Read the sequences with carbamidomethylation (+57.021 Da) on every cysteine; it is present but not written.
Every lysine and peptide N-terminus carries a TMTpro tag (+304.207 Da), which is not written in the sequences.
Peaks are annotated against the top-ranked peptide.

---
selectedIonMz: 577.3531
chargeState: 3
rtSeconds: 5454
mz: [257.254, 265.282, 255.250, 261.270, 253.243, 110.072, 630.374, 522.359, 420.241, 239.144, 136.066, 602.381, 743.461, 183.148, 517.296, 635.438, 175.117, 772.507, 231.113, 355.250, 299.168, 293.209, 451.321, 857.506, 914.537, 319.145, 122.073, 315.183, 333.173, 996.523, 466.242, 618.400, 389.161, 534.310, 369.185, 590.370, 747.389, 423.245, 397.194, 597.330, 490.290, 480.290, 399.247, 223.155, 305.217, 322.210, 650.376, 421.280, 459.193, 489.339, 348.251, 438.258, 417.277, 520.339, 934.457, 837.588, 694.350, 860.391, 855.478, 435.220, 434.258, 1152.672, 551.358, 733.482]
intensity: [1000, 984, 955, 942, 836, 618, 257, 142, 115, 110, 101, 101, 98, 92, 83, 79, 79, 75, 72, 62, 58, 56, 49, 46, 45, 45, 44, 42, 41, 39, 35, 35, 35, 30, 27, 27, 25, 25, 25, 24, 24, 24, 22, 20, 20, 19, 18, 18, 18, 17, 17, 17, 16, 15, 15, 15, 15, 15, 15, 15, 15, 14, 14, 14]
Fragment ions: 110.072: immonium H, 305.217: intact tag, 420.241: b1, 451.321: y1, 466.242: internal INTH, 517.296: b2, 522.359: y2, 602.381: a3, 630.374: b3, 635.438: y3, 743.461: b4, 772.507: y4, 857.506: b5
Best match: DPIINTHLAK
Certainty: very strong
Other contenders: none close
PTMs: only the fixed ones; Molecular formula: C66[13C]14H134N16[15N]4O21; Error: -0.5 ppm; Residues the ladder does not order: none

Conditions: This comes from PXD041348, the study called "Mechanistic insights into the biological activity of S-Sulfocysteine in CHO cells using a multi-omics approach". The biological source of the sample is Cricetulus griseus. Proteolysis: trypsin. Acquisition was done on timsTOF Pro.